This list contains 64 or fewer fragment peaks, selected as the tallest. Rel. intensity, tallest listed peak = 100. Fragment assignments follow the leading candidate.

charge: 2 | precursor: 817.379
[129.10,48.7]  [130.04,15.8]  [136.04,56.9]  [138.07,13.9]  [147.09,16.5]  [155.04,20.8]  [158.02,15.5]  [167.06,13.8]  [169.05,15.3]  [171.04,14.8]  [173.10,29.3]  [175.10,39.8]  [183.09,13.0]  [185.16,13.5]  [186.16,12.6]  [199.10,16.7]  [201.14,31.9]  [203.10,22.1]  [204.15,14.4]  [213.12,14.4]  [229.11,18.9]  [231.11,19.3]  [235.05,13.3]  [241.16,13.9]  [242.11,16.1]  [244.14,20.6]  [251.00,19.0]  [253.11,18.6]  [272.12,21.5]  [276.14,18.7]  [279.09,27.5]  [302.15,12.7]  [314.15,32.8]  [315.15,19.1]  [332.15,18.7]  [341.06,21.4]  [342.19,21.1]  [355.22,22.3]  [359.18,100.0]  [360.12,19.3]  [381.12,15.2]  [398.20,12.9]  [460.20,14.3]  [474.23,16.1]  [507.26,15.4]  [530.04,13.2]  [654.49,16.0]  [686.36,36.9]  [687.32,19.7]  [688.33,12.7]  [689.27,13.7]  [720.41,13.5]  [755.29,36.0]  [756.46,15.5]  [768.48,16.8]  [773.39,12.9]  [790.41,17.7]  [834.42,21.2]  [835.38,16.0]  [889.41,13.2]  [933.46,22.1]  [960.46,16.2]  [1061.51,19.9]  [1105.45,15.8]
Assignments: y1 175.10 | b2 231.11 | b3 332.15 | y2-H2O 272.12 | y3-H3PO4 359.18 | y4-H3PO4 460.20 | y8-H3PO4 834.42 | y9-H3PO4 933.46 | y11-H3PO4 1105.45 | b2-H2O 213.12 | b3-H2O 314.15 | a2 203.10 | y3-H3PO4 isotope 360.12
Sequences that fit:
- VMTVTAVTTTATS(ph)DR (25%)
- VMTVTAVTTT(ph)ATSDR (20%)
- VMTVTAVTT(ph)TATSDR (15%)
- VMTVTAVTTTAT(ph)SDR (15%)
- something else (25%)
Positional isomers that this scan does not fully resolve.
Protein: Hepatoma-derived growth factor-related protein 2 (Hdgfl2, Q3UMU9)
Position in protein: 125-139
Organism: Mus musculus

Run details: Source organism: Mus musculus. The experiment used Orbitrap Fusion Lumos as its mass spectrometer. Fragments were measured at unit resolution, so match them within 0.5 m/z.